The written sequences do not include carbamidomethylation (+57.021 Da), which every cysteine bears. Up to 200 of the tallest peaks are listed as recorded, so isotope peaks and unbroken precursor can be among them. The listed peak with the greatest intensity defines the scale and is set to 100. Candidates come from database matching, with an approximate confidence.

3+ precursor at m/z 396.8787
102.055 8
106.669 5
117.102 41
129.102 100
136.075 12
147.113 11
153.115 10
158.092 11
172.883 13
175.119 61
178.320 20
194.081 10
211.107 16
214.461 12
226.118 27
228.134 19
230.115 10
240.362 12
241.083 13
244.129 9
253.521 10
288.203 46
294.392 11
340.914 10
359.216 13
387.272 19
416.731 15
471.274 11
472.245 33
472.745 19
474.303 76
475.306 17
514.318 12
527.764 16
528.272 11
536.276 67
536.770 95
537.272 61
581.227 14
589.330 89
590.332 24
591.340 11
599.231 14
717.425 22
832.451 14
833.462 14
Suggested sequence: VQEDKDSVLR
ID confidence: 0.99
Molecular formula: C49H85N15O19
Theoretical neutral mass: 1187.6146 Da
Error: -0.3 ppm
Matched intensity: 64%
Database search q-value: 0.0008
Organism: Xenopus laevis
Precursor neutral mass: 1187.614 Da
Order not fixed by the main ion series: V1-Q2
Assignments:
y9-NH3 2+ 536.77
y5 589.33
y4 474.30
y9-H2O 2+ 536.28
y1 175.12
y9-NH3 2+ M+1 537.27
y2 288.20
y8-H2O 2+ 472.25
y5 M+1 590.33
y6 717.43
y3 387.27
y8-H2O 2+ M+1 472.75
b2 228.13
y4 M+1 475.31
b2-NH3 211.11
y7 2+ 416.73
y7 832.45
y6 2+ 359.22
y1-NH3 158.09
y5 M+2 591.34
int(DK) 244.13
E immonium 102.06

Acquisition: The sample is from Xenopus laevis. Experimental condition: material: egg extract replicating chromatin; fraction: band 07. The sample was digested using trypsin. Measurements were performed with Orbitrap Fusion Lumos as the instrument.